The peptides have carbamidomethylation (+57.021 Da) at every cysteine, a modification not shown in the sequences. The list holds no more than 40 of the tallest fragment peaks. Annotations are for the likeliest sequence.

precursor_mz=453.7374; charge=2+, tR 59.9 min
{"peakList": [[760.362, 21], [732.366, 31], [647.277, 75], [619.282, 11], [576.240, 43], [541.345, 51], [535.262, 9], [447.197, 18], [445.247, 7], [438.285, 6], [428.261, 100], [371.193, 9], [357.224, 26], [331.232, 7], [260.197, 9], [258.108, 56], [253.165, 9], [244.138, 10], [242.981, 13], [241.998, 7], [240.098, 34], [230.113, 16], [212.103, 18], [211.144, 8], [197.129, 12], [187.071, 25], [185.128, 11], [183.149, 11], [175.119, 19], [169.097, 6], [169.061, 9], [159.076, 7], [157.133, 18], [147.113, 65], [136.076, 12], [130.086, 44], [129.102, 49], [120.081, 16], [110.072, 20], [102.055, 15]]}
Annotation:
147.113: y1
260.197: y2
331.232: y3
447.197: b3
576.240: b4
647.277: b5
760.362: b6
129.102: y1-H2O
130.086: y1-NH3
619.282: a5
732.366: a6
102.055: imm. E
120.081: imm. F
Best candidate: [+27.9949]-RFDEAIK
Confidence: moderate
Alternatives: none
Neutral mass: 905.460 Da

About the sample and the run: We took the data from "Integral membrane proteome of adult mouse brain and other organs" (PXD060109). organism=Mus musculus. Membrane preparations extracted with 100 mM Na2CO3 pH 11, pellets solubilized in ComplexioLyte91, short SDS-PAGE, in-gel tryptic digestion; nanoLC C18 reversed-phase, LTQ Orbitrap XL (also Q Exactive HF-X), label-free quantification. Experimental condition: genotype: wild type; material: skeletal muscle; extract: integral membrane fraction (carbonate-extracted); time: adult. The sample was digested using trypsin.